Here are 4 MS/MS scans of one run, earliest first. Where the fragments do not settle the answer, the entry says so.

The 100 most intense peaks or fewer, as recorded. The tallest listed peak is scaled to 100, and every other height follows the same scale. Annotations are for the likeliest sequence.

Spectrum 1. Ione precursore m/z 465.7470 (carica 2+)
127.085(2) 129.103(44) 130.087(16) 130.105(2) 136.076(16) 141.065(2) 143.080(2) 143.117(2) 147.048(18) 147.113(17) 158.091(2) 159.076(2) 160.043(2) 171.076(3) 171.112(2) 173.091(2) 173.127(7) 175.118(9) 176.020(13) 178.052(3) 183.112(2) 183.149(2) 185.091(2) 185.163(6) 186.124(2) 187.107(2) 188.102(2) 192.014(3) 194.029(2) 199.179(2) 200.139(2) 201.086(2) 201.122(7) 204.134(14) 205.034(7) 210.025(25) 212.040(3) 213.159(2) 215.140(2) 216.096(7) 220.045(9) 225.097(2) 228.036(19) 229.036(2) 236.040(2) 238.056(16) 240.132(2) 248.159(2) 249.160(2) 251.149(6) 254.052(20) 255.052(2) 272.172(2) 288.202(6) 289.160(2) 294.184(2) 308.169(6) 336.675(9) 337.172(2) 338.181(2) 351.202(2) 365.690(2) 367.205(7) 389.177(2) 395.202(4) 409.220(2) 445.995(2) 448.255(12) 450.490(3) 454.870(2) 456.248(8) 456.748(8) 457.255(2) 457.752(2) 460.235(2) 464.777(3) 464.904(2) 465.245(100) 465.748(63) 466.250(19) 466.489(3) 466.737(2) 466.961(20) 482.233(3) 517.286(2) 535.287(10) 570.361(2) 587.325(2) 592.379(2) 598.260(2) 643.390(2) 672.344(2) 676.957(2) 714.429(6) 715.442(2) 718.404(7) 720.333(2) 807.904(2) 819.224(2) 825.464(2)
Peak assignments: no assignments
Putative peptide: unidentified

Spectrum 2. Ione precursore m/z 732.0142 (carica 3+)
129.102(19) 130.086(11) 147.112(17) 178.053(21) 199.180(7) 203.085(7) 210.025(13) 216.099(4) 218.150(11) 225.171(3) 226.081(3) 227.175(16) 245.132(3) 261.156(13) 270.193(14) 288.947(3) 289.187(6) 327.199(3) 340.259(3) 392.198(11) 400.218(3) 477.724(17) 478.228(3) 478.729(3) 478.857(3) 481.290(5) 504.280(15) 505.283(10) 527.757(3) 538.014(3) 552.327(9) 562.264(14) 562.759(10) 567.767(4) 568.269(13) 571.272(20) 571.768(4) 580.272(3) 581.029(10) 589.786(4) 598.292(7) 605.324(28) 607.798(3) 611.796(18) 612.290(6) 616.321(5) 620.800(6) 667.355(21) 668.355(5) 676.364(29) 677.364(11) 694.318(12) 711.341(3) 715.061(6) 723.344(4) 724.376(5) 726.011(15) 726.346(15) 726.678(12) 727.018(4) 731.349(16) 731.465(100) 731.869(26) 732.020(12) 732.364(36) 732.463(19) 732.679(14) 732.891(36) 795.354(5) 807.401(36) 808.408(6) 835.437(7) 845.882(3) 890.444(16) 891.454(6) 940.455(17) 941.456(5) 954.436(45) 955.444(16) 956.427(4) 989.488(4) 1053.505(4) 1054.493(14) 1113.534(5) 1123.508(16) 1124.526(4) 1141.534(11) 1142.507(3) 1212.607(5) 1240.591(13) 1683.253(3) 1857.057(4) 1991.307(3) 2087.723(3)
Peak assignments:
  147.112 y1+
  218.150 y2+
  289.187 y3+
  504.280 y5+
  605.324 y6+
  676.364 y7+
  807.401 y8+
  954.436 y9+
  477.724 y9++
  1053.505 y10+
  270.193 b2+
  481.290 b4+
  552.327 b5+
  667.355 b6+
  724.376 b7+
  940.455 b9+
  1054.493 b10+
  527.757 b10++
  1141.534 b11+
  571.272 b11++
  1240.591 b12+
  620.800 b12++
  694.318 b13++
  795.354 b15++
  845.882 b16++
  129.102 y1-H2O+
  130.086 y1-NH3+
  400.218 y4-NH3+
  890.444 y9-CH4SO+
  1123.508 b11-H2O+
  562.264 b11-H2O++
  562.759 b11-NH3++
  611.796 b12-H2O++
  612.290 b12-NH3++
  1113.534 a11+
  1212.607 a12+
  726.011 precursor-H2O+++
  203.085 internal MA
  216.099 internal SQ
  478.228 y9++ 13C
  478.729 y9++ 13C2
  505.283 y5+ 13C
  668.355 b6+ 13C
  677.364 y7+ 13C
  726.346 precursor-H2O+++ 13C
  726.678 precursor-H2O+++ 13C2
  727.018 precursor-H2O+++ 13C3
  808.408 y8+ 13C
  891.454 y9-CH4SO+ 13C
  941.456 b9+ 13C
  955.444 y9+ 13C
Putative peptide: RLPNADGTDNSVM(ox)MATSQAAK
Probability correct: 0.98
Monoisotopic mass: 2193.0154 Da
Matched intensity: 57%
Bond coverage: 16 of 20
Protein match: Nuclear pore complex protein DDB_G0274915 (DDB_G0274915, Q555D2)
Protein positions: 362-382
Order taken from the database: R1-L2, P3-N4, T8-D9, S17-Q18

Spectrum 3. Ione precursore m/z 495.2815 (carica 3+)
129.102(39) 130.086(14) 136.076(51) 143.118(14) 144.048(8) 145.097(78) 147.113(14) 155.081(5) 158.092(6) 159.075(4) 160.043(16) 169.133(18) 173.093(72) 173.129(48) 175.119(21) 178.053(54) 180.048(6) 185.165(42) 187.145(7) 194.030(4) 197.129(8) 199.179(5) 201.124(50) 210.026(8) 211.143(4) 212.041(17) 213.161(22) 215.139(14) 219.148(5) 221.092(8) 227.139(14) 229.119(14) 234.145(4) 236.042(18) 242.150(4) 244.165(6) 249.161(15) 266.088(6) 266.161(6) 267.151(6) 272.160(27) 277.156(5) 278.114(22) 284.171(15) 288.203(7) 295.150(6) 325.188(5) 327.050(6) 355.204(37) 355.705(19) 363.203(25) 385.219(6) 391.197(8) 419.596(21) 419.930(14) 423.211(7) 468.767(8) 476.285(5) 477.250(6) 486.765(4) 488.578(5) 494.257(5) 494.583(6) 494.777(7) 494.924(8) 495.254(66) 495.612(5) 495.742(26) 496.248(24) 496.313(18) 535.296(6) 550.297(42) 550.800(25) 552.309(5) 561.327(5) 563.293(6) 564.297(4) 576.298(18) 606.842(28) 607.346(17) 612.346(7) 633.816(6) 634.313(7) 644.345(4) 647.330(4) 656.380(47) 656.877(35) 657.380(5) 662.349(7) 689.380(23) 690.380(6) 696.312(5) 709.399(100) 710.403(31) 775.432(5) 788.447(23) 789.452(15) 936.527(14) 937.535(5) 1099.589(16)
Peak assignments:
  147.113 y1+
  284.171 y2+
  385.219 y3+
  612.346 y5+
  709.399 y6+
  355.204 y6++
  936.527 y9+
  468.767 y9++
  1099.589 y10+
  550.297 y10++
  606.842 y11++
  656.380 y12++
  173.093 b2+
  272.160 b3+
  662.349 b7+
  775.432 b8+
  129.102 y1-H2O+
  130.086 y1-NH3+
  266.161 y2-H2O+
  155.081 b2-H2O+
  644.345 b7-H2O+
  145.097 a2+
  244.165 a3+
  169.133 internal PV-CO
  185.165 internal VI-CO
  197.129 internal PV
  211.143 internal IP
  213.161 internal VI
  221.092 internal YG
  249.161 internal IY-CO
  277.156 internal IY
  278.114 internal YGG
  325.188 internal PVQ
  391.197 internal IYGG
  563.293 internal PVQTH
  136.076 Y immonium
  355.705 y6++ 13C
  550.800 y10++ 13C
  564.297 internal PVQTH 13C
  607.346 y11++ 13C
  656.877 y12++ 13C
  657.380 y12++ 13C2
  710.403 y6+ 13C
  937.535 y9+ 13C
Putative peptide: TAVIYGGIPVQTHK
Probability correct: 0.99
Monoisotopic mass: 1482.8195 Da
Matched intensity: 56%
Bond coverage: 10 of 13
Protein match: RNA helicase (uap56, Q55CR6)
Protein positions: 148-161
Order taken from the database: T1-A2, V10-Q11

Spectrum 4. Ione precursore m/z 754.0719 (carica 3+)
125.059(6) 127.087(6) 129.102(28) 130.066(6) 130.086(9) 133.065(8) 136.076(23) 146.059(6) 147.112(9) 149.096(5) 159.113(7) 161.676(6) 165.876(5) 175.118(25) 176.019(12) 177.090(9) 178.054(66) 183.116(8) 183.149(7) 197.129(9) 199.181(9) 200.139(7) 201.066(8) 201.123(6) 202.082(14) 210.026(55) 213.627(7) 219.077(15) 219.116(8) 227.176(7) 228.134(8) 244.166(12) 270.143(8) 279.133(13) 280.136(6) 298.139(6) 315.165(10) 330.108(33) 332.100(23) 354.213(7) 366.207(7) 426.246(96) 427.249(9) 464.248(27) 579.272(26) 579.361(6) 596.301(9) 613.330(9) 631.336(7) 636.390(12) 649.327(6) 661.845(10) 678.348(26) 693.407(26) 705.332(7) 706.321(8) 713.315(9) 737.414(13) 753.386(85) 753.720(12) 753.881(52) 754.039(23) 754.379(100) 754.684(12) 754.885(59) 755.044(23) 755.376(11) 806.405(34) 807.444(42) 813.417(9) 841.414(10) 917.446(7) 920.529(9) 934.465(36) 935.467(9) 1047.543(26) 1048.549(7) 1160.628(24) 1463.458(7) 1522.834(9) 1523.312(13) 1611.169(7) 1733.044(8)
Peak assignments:
  175.118 y1+
  426.246 y4+
  213.627 y4++
  636.390 y6+
  693.407 y7+
  807.444 y8+
  920.529 y9+
  202.082 b2+
  315.165 b3+
  613.330 b6+
  841.414 b8+
  298.139 b3-NH3+
  596.301 b6-NH3+
  813.417 a8+
  427.249 y4+ 13C
Putative peptide: NSIANINNPSTTLINGPIPPGR
Probability correct: 0.90
Monoisotopic mass: 2259.1971 Da
Matched intensity: 20%
Bond coverage: 10 of 21
Protein match: Ubiquitin-like domain-containing protein (DDB_G0283971, Q54QA5)
Protein positions: 131-152
Order taken from the database: N1-S2, A4-I6, P9-L13, P17-I18, P19-G21

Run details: Sample: Dictyostelium discoideum. The sample: strain: AX3; genotype: wild type; treatment: immunoprecipitation with anti-O-Ser-fucose antibody; extract: anti-FOS immunoprecipitate. Proteins were proteolysed with trypsin. Spectra were recorded on Q Exactive Plus using HCD fragmentation.